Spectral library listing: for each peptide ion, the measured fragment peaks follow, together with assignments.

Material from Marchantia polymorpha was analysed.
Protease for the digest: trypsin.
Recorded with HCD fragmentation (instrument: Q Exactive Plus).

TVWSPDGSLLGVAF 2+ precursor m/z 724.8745
(100.9216 | 0.05)
(100.9500 | 0.04)
(101.0712 | 0.08)
(101.0944 | 0.05)
(101.1450 | 0.06)
(115.8502 | 0.05)
(118.3425 | 0.05)
(118.6200 | 0.04)
(120.0808 | 0.37) immonium F
(129.1022 | 0.22) internal GV-CO
(133.0856 | 0.15)
(136.0756 | 0.09)
(141.1816 | 0.04)
(141.2657 | 0.05)
(143.1173 | 0.07)
(157.0970 | 0.24) internal GV
(159.0782 | 0.07)
(159.0909 | 0.35) immonium W
(166.0860 | 0.81) y1+
(173.1278 | 0.61) a2+
(175.1183 | 0.08)
(190.0515 | 0.06)
(191.1175 | 0.10)
(201.1227 | 0.41) b2+
(220.4376 | 0.05)
(228.1338 | 0.14) internal GVA
(237.1229 | 1.00) y2+
(256.1656 | 0.11)
(270.1804 | 0.09) internal LGV
(274.1165 | 0.07) internal WS
(347.8629 | 0.05)
(348.8181 | 0.06)
(387.2013 | 0.08) b3+
(393.2118 | 0.06) y4+
(457.2232 | 0.06)
(469.0085 | 0.05)
(470.2189 | 0.06)
(474.2300 | 0.11) b4+
(527.1589 | 0.05)
(583.3078 | 0.10) internal PDGSLL
(622.3327 | 0.06)
(640.3273 | 0.06)
(681.8391 | 0.07)
(709.3550 | 0.06)
(721.3795 | 0.06)
(739.3989 | 0.07)
(808.4140 | 0.08)
(812.3588 | 0.08) b8-H2O+
(830.3683 | 0.07) b8+
(856.4083 | 0.08)
(865.7155 | 0.06)
(913.4330 | 0.12)
(925.4527 | 0.10)
(943.4464 | 0.15) b9+
(967.4880 | 0.10)
(1012.4971 | 0.10)
(1095.5382 | 0.26) b11-H2O+
(1113.5400 | 0.14) b11+
(1166.7334 | 0.06)
(1194.5969 | 0.07) b12-H2O+
(1355.5188 | 0.05)
Reliability: 99%

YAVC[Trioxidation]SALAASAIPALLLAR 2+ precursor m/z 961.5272
(113.8496 | 0.04)
(120.0802 | 0.06)
(121.7424 | 0.04)
(129.1014 | 0.03)
(129.6266 | 0.03)
(129.6355 | 0.05)
(136.0742 | 0.10) immonium Y
(147.1114 | 0.03)
(175.1179 | 0.13) y1+
(235.1054 | 0.14) b2+
(246.1544 | 0.05) y2+
(334.1737 | 0.14) b3+
(359.2370 | 0.06) y3+
(375.1628 | 0.04)
(377.2157 | 0.07)
(391.1616 | 0.04)
(399.1469 | 0.04)
(405.2084 | 0.05)
(423.1508 | 0.07) internal C[Trioxidation]SAL
(462.1604 | 0.07)
(472.2137 | 0.07)
(472.3199 | 0.08) y4+
(473.1272 | 0.05)
(480.1714 | 0.07)
(485.1657 | 0.04) b4+
(490.2239 | 0.09)
(494.1877 | 0.07)
(526.1600 | 0.05)
(544.2019 | 0.04) a5+
(554.1880 | 0.23) b5-H2O+
(572.1970 | 0.15) b5+
(580.2007 | 0.05)
(593.2580 | 0.04)
(598.2022 | 0.03)
(625.2231 | 0.47) b6-H2O+
(643.2336 | 0.16) b6+
(657.2482 | 0.06)
(664.2904 | 0.03)
(696.2592 | 0.05)
(728.2927 | 0.06)
(738.3046 | 0.06) b7-H2O+
(753.3513 | 0.04)
(753.4915 | 0.93) y7+
(756.3161 | 0.10) b7+
(765.2740 | 0.03)
(809.3506 | 0.03) b8-H2O+
(827.3542 | 0.08) b8+
(866.5746 | 0.34) y8+
(898.3912 | 0.05) b9+
(937.6111 | 0.29) y9+
(1009.6000 | 0.09)
(1024.6429 | 0.69) y10+
(1024.8593 | 0.04)
(1038.4390 | 0.03) b11-H2O+
(1080.6267 | 0.06)
(1081.6515 | 0.04)
(1095.6798 | 0.85) y11+
(1166.7161 | 1.00) y12+
(1193.7096 | 0.03)
(1194.7222 | 0.04)
(1279.7987 | 0.30) y13+
(1301.6768 | 0.03)
(1350.8358 | 0.34) y14+
(1351.8206 | 0.10)
Reliability: 90%

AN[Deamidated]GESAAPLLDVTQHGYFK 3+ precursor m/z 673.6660
(101.0712 | 0.06) immonium Q
(102.0552 | 0.11) immonium E
(115.0867 | 0.09)
(120.0807 | 0.14) immonium F
(129.1022 | 0.16) y1-H2O+
(130.0861 | 0.09) y1-NH3+
(136.0754 | 0.07) immonium Y
(141.0656 | 0.37)
(147.1125 | 0.20) y1+
(159.0762 | 0.54) a2+
(169.0966 | 0.08) internal AP
(171.1125 | 0.07)
(173.1283 | 0.12) internal VT-CO
(183.1489 | 0.38) internal PL-CO
(187.0710 | 0.73) b2+
(199.0705 | 0.06)
(199.1075 | 0.10)
(201.1230 | 0.15) internal VT
(211.1438 | 0.41) internal PL
(229.1175 | 0.07) internal LD
(230.1127 | 0.11) internal TQ
(244.0922 | 0.27) b3+
(256.0920 | 0.10) internal GES-H2O
(274.1015 | 0.10) internal GES
(282.1808 | 0.07) internal APL
(284.0869 | 0.06) internal N[Deamidated]GE-H2O
(294.1804 | 0.13) y2+
(302.0980 | 0.10) internal N[Deamidated]GE
(309.1187 | 0.07)
(324.2274 | 0.09) internal PLL
(327.1292 | 0.22)
(327.1666 | 0.07) internal SAAP
(345.1400 | 0.12) a4+
(355.1248 | 0.09) b4-H2O+
(373.1351 | 0.07) b4+
(439.2549 | 0.19) internal PLLD
(513.1906 | 0.06) b6-H2O+
(514.2641 | 0.13) y4+
(573.7940 | 0.47)
(575.3176 | 0.09)
(594.8242 | 0.07)
(604.3069 | 0.14) y10++
(613.3698 | 0.09)
(651.3250 | 0.15) y5+
(660.8511 | 0.06) y11++
(684.4036 | 0.09)
(709.3763 | 1.00) y12++
(744.8940 | 0.27) y13++
(779.3812 | 0.06) y6+
(780.4105 | 0.09) y14++
(815.4446 | 0.14)
(820.4250 | 0.12)
(823.9283 | 0.17) y15++
(856.4927 | 0.09)
(880.4297 | 0.25) y7+
(948.4811 | 0.12)
(978.5082 | 0.18)
(979.4988 | 0.19) y8+
(1049.5331 | 0.12)
(1094.5259 | 0.33) y9+
(1146.5807 | 0.11)
(1207.6096 | 0.25) y10+
(1320.6990 | 0.07) y11+
(1417.7472 | 0.24) y12+
Reliability: 98%